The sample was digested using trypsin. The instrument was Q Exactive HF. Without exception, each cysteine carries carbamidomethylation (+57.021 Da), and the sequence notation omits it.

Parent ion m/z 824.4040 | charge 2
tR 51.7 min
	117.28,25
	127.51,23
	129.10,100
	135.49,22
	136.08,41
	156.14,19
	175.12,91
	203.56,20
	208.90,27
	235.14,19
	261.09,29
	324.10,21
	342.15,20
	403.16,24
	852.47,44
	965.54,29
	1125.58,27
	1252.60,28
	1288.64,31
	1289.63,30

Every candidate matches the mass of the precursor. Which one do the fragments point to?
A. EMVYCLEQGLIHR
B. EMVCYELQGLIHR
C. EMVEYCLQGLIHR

A, sequence EMVYCLEQGLIHR. Matching the b and y ions to the spectrum gives 6 for A, 4 for B and 3 for C.

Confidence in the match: 0.99
Peaks accounted for:
- 175.12: y1
- 852.47: y7
- 136.08: Y immonium
- 1288.64: y10
- 261.09: b2
- 965.54: y8
- 1125.58: y9
- 403.16: int CLE
- 324.10: int YC
- 342.15: b3-H2O